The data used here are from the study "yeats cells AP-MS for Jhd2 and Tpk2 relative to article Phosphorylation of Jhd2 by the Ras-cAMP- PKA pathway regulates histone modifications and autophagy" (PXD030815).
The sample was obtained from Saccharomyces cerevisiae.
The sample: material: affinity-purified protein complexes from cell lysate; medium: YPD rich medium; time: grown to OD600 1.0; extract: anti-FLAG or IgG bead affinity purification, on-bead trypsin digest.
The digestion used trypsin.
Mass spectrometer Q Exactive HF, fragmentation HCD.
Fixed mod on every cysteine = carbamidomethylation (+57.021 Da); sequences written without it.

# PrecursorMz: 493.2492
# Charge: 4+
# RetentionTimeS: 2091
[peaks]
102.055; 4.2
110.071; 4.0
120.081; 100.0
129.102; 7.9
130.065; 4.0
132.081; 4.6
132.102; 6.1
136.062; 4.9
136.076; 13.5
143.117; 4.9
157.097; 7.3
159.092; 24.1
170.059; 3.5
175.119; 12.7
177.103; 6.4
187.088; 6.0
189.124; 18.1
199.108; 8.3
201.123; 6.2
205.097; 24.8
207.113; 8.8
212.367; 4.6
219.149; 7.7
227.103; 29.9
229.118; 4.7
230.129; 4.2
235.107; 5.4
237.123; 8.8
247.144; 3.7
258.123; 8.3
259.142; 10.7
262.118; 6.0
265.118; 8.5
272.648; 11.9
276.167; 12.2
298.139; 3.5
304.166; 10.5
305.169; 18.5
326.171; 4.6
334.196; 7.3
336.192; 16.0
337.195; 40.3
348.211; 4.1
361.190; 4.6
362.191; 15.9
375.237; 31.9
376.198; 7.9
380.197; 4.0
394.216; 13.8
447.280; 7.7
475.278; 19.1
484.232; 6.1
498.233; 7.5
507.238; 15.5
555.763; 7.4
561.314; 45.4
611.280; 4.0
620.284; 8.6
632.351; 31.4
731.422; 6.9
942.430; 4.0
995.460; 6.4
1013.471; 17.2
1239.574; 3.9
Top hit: EKDHVEGFAPEVAWVTR (secure)
Formula: C89H132N24O27
Precursor mass error: -0.9 ppm
Matched intensity: 61%
Bonds covered: 10 of 16
From protein: Putative proline--tRNA ligase YHR020W (YHR020W, P38708)
Organism: Saccharomyces cerevisiae
Order taken from the database: E1-D3, H4-F8
Peak identities:
- y1, 175.119
- y2, 276.167
- y3, 375.237
- y4, 561.314
- y5, 632.351
- y6, 731.422
- b3 2+, 187.088
- b8, 942.430
- b9, 1013.471
- b9 2+, 507.238
- b10 2+, 555.763
- b11, 1239.574
- b11 2+, 620.284
- y2-NH3, 259.142
- y4-NH3 2+, 272.648
- b9-H2O, 995.460
- b9-H2O 2+, 498.233
- b11-H2O 2+, 611.280
- a1, 102.055
- int GF-CO, 177.103
- int PE-CO, 199.108
- int VT, 201.123
- int GF, 205.097
- int PE, 227.103
- int VE, 229.118
- int AW-CO, 230.129
- int AW, 258.123
- int APE, 298.139
- int PEV, 326.171
- H immonium, 110.071
- F immonium, 120.081
- W immonium, 159.092